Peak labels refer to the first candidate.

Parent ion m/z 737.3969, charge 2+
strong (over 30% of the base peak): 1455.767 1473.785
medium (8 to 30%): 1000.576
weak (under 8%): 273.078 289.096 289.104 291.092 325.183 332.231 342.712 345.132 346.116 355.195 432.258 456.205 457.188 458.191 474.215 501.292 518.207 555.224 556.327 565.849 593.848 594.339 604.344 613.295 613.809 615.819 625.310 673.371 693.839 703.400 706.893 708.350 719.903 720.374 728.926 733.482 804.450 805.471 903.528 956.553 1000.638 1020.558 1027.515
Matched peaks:
- 289.096: b2
- 346.116: b3
- 432.258: y4
- 456.205: b4-18
- 457.188: b4-17
- 474.215: b4
- 556.327: y11-17^2
- 604.344: y6
- 673.371: y13^2
- 703.400: y7
- 804.450: y8
- 903.528: y9
- 1000.576: y10
- 1473.785: prec
Shortlist:
- QC[Carbamidomethyl]GKPVTVTAVSAR (confident)
Molecular formula: C61H108N20O20S | Calculated monoisotopic mass: 1472.7769 Da | Precursor error: +1.6 ppm | Backbone bonds with an ion: 9 of 13 | Protein match: Homoserine dehydrogenase (hom, Q57CM2) | Protein's organism: Brucella abortus | Observed mass: 1472.779 Da

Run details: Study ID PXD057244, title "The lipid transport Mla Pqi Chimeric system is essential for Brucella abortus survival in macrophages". The sample analysed here came from Brucella abortus. Recorded for this sample: material: cell lysate; extract: Strep-tag affinity pull-down of MpcA (MagStrep XT beads). The peptides come from proteins digested with trypsin. Instrument for these spectra: timsTOF Pro.